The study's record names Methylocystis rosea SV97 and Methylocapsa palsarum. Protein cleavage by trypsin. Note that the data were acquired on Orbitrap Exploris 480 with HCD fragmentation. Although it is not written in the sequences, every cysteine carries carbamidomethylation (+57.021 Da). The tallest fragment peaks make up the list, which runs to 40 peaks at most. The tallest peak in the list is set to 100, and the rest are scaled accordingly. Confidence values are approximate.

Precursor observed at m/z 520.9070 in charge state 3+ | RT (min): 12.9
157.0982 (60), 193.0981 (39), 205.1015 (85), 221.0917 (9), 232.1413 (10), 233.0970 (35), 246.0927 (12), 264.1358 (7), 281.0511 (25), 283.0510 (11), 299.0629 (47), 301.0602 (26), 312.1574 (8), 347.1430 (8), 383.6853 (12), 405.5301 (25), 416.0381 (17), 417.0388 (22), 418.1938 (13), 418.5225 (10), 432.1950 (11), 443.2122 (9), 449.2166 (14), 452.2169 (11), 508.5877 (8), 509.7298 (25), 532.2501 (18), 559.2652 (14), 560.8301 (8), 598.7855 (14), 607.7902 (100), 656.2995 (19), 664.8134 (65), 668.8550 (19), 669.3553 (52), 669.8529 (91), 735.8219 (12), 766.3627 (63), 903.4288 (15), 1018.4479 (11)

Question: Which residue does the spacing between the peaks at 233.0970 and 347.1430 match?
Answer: For a gap of 114.0460, the match is asparagine (N), with residue mass 114.0429.

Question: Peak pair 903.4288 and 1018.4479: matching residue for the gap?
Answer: The step is 115.0191; aspartate (D) has residue mass 115.0269 and matches it.

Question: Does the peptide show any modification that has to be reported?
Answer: No, there is none to report.

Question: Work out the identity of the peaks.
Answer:
232.1413	y2
532.2501	y6
766.3627	y8
383.6853	y8^2
903.4288	y9
452.2169	y9^2
1018.4479	y10
509.7298	y10^2
559.2652	y11^2
607.7902	y12^2
405.5301	y12^3
664.8134	y13^2
233.0970	b2
347.1430	b3
443.2122	y9-H2O^2
598.7855	y12-H2O^2
656.2995	y13-NH3^2
205.1015	a2
246.0927	internal MN
312.1574	internal PVD
449.2166	internal PVDH

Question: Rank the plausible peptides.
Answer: TMNPVDHPHGGGEGR
Estimated probability: 99%